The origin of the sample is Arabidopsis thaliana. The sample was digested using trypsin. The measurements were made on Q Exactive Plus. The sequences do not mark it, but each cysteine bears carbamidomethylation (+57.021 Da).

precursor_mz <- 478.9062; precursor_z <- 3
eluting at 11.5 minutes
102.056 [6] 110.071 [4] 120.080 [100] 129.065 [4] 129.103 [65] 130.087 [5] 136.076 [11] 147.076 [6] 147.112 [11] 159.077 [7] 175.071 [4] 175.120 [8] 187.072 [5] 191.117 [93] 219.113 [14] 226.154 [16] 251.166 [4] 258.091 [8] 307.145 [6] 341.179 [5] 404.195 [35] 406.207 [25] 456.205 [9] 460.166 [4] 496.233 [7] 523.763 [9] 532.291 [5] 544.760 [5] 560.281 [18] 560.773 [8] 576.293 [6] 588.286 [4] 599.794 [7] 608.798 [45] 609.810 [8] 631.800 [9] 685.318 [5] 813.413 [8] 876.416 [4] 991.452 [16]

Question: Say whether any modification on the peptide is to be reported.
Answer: No.

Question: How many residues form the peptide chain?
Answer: Peptide length = 12 residues.

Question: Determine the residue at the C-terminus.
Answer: Residue: lysine (K).

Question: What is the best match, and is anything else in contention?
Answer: AFPKDDQTKPCK (very strong)

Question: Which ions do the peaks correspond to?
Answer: {"120.080": "immonium F", "129.103": "y_1-H2O", "130.087": "y_1-NH3", "147.112": "y_1", "191.117": "a_2", "219.113": "b_2", "226.154": "int. PK", "258.091": "int. PC", "307.145": "y_2", "341.179": "int. PKD", "404.195": "y_3", "406.207": "y_10+++", "456.205": "int. PKDD", "460.166": "int. DDQT", "496.233": "y_8++", "532.291": "y_4", "560.281": "y_9++", "599.794": "y_10-H2O++", "608.798": "y_10++", "685.318": "int. PKDDQT", "876.416": "y_7", "991.452": "y_8"}